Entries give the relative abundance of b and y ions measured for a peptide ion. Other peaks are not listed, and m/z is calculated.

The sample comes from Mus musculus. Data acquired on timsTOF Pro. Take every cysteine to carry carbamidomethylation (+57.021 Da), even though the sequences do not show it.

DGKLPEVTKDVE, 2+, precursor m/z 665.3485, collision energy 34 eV
301.151 = 939 b3
414.235 = 757 b4
490.251 = 414 y4
591.298 = 333 y5
690.367 = 999 y6
739.398 = 383 b7
819.409 = 484 y7
840.446 = 545 b8
916.462 = 979 y8
968.541 = 555 b9
1029.546 = 616 y9
1083.568 = 919 b10

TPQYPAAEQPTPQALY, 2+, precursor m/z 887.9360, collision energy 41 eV
295.165 = 417 y2
490.230 = 702 b4
591.314 = 406 y5
658.320 = 527 b6
729.357 = 746 b7
789.414 = 483 y7
858.399 = 648 b8
917.473 = 362 y8
986.458 = 999 b9
1046.515 = 582 y9
1083.510 = 296 b10

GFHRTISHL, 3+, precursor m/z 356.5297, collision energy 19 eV
300.156 = 350 b5^2
342.156 = 277 b3
356.193 = 264 y3
363.716 = 791 y6^2
400.214 = 316 b7^2
432.246 = 999 y7^2
468.744 = 476 b8^2
469.277 = 199 y4
498.257 = 277 b4
505.780 = 355 y8^2
570.325 = 229 y5
599.305 = 208 b5
712.389 = 138 b6
726.426 = 87 y6
799.421 = 242 b7

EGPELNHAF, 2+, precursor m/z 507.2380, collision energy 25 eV
374.182 = 434 y3
413.167 = 100 b4
488.225 = 999 y4
526.251 = 124 b5
601.309 = 782 y5
640.294 = 156 b6
730.352 = 505 y6
777.353 = 164 b7
827.405 = 217 y7
848.390 = 171 b8
884.426 = 217 y8

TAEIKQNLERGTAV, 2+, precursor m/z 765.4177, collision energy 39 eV
302.135 = 119 b3
415.219 = 476 b4
503.294 = 238 y5
543.314 = 285 b5
632.336 = 963 y6
671.372 = 975 b6
745.420 = 369 y7
785.415 = 274 b7
859.463 = 963 y8
987.522 = 999 y9

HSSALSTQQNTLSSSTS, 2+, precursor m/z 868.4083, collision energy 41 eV
381.162 = 388 y4
383.167 = 534 b4
468.194 = 562 y5
496.251 = 999 b5
581.278 = 271 y6
583.283 = 359 b6
682.325 = 456 y7
684.331 = 514 b7
796.368 = 456 y8
812.390 = 310 b8
924.427 = 233 y9
940.448 = 213 b9
1052.485 = 514 y10
1054.491 = 242 b10

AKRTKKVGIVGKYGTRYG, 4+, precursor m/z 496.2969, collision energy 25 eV
356.240 = 327 b3
358.672 = 663 y6^2
395.204 = 706 y3
406.777 = 836 b7^2
422.719 = 637 y7^2
451.230 = 542 y8^2
491.830 = 655 b9^2
496.251 = 818 y4
500.764 = 999 y9^2
541.364 = 801 b10^2
553.273 = 586 y5
569.875 = 422 b11^2
585.383 = 517 b5
585.817 = 663 y11^2
633.922 = 388 b12^2
635.351 = 500 y12^2
713.478 = 396 b6
716.336 = 999 y6
812.547 = 560 b7
869.568 = 310 b8
901.453 = 465 y8
1000.521 = 586 y9
1081.720 = 190 b10

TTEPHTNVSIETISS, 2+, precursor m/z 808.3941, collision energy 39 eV
306.166 = 760 y3
407.214 = 985 y4
536.256 = 872 y5
566.257 = 520 b5
649.340 = 760 y6
667.305 = 394 b6
781.348 = 802 b7
835.441 = 563 y8
880.416 = 661 b8
967.448 = 633 b9
1080.532 = 999 b10